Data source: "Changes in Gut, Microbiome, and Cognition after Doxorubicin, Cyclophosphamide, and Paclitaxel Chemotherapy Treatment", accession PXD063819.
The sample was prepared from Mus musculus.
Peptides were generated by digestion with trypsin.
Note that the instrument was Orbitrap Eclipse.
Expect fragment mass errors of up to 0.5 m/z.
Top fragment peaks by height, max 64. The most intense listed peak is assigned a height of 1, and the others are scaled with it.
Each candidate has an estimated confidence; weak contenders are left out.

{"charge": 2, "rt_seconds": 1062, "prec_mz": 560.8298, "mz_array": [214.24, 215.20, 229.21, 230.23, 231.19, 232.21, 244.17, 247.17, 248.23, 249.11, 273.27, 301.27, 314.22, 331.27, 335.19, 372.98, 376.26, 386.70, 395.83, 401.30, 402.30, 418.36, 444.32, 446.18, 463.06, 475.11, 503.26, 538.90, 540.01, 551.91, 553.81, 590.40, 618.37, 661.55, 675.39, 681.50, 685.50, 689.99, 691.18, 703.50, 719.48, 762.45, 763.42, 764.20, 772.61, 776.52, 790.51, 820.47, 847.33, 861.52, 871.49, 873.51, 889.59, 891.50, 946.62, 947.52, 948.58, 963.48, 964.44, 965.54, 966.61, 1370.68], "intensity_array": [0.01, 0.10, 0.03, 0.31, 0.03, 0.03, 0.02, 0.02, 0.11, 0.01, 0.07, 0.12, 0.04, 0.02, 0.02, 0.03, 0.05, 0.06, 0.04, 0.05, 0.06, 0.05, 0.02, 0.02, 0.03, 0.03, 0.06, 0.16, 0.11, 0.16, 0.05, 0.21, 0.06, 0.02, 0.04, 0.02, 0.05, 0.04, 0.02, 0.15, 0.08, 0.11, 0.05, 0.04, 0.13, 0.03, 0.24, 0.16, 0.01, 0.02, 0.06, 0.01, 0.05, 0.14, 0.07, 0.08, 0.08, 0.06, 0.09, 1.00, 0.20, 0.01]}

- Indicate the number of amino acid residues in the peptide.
  9 residues in total.

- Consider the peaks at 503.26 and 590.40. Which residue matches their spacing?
  Observed 87.14, residue mass 87.03, matched to serine (S).

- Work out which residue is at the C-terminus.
  Residue: arginine (R).

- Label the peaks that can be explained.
  - 214.24: y2-18
- 215.20: y2-17
- 232.21: y2
- 273.27: a1
- 301.27: b1
- 314.22: y3-17
- 331.27: y3
- 401.30: y4-17
- 402.30: b2
- 418.36: y4
- 503.26: b3
- 551.91: p-18^2+
- 590.40: b4
- 618.37: y6
- 675.39: a5
- 685.50: b5-18
- 703.50: b5
- 719.48: y7
- 762.45: a6
- 772.61: b6-18
- 790.51: b6
- 820.47: y8
- 871.49: b7-18
- 889.59: b7
- 946.62: b8

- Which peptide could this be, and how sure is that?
  [+229.1629]-ATTSISVGR 0.99